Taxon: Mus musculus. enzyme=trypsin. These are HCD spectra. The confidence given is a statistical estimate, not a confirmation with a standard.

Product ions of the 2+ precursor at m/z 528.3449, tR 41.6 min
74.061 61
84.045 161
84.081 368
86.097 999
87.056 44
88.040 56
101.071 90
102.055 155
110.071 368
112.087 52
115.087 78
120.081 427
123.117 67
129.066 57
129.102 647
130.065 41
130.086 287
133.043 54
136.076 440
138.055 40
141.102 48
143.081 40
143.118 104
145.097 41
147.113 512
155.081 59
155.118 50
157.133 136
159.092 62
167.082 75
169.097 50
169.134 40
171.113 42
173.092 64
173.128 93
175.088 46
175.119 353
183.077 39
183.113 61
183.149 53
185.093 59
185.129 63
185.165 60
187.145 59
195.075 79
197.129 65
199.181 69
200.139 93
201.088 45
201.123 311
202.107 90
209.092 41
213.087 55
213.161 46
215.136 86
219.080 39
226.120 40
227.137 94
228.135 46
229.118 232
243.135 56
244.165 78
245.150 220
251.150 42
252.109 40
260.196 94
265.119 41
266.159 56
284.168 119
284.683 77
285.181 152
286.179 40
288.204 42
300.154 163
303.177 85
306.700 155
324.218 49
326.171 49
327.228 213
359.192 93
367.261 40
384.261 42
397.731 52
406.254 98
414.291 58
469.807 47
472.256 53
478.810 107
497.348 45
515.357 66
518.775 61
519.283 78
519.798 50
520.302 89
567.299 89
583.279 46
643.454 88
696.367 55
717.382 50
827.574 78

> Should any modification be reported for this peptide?
No, none.

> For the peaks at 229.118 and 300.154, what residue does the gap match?
Observed 71.036, residue mass 71.037, matched to alanine (A).

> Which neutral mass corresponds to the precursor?
1054.675 Da = 2 × (m/z − 1.00728).

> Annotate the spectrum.
147.113 [y1] | 260.196 [y2] | 515.357 [y5] | 643.454 [y6] | 827.574 [y8] | 414.291 [y8 2+] | 478.810 [y9 2+] | 229.118 [b2] | 300.154 [b3] | 129.102 [y1-H2O] | 130.086 [y1-NH3] | 469.807 [y9-H2O 2+] | 201.123 [a2] | 384.261 [int. AIKA] | 84.045 [imm(E-H2O)] | 84.081 [imm(K-NH3)] | 86.097 [imm(L/I)] | 102.055 [imm(E)]

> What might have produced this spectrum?
VEAIKAALLK (0.99)

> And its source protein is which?
Delta-aminolevulinic acid dehydratase (Alad, P10518), residues 175 to 184.